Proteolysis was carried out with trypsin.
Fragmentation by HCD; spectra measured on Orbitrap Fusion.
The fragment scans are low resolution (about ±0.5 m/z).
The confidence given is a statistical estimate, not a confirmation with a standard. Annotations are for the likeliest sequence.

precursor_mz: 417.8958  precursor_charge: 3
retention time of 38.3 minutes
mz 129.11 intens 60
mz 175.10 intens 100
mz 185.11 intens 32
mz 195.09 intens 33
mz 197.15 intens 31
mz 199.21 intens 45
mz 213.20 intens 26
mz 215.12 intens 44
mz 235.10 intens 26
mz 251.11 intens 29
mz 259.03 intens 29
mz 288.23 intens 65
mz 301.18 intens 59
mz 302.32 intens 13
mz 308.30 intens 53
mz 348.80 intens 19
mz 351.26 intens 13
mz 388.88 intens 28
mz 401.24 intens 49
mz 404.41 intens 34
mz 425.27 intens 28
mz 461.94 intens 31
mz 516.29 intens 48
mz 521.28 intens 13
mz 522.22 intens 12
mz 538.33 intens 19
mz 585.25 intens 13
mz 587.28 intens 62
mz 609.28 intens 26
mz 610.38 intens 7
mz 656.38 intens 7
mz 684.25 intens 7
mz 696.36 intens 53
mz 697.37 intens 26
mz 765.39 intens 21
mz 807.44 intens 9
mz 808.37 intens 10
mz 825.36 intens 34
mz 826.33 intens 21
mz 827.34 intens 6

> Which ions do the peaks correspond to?
y1+	175.10
y3++	213.20
a2+	215.12
y2+	288.23
y8+++	308.30
y6++ or b7-H2O++	348.80
y3+	425.27
y8++	461.94
y4-NH3+	521.28
y4+	538.33
y5+	609.28
y5+ isotope	610.38
y6+	696.36
y6+ isotope	697.37
y7-H2O+	807.44
y7-NH3+	808.37
y7+	825.36
y7+ isotope	826.33

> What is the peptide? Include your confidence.
  ELSPESALHIR: confident

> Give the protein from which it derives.
Tuberin (tsc2.L, A0A8J1LV85), residues 47 to 57.

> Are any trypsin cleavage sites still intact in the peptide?
Missed cleavages: none.